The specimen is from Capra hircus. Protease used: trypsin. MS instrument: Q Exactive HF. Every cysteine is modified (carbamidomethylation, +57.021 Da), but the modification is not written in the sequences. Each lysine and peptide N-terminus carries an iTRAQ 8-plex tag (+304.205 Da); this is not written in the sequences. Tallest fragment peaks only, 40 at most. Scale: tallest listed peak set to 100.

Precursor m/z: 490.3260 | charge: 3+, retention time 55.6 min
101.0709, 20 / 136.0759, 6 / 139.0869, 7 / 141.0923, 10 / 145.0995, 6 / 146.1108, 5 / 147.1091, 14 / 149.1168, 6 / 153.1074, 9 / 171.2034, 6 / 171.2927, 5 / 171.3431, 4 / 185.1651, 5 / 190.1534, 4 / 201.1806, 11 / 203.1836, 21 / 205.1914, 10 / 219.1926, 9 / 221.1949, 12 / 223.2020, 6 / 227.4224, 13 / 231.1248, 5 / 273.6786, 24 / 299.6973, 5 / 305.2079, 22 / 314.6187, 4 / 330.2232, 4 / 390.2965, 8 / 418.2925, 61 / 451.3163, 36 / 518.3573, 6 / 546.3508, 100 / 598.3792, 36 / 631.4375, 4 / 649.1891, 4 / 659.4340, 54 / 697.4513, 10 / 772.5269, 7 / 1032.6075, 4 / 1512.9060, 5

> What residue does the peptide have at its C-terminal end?
K, lysine.

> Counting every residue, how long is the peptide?
Peptide length = 7 residues.

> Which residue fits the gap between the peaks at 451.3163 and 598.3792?
Observed 147.0629, residue mass 147.0684, matched to phenylalanine (F).

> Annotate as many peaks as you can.
451.3163 y1 +K, 598.3792 y2 +F, 299.6973 y2^2, 697.4513 y3 +V, 418.2925 b1 +I, 546.3508 b2 +Q, 659.4340 b3 +L, 772.5269 b4 +L, 390.2965 a1, 518.3573 a2, 631.4375 a3, 101.0709 immonium Q, 305.2079 cleaved tag

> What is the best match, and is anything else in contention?
IQLLVFK
P(correct): 99%

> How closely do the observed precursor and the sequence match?
m/z calculated: 490.3286. Resulting error: -5.2 ppm.

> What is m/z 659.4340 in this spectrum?
m/z 659.4340 = b3; the first 3 residues (IQL), charge 1+.

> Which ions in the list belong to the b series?
b1, b2, b3 and b4.

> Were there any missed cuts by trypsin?
No site was missed.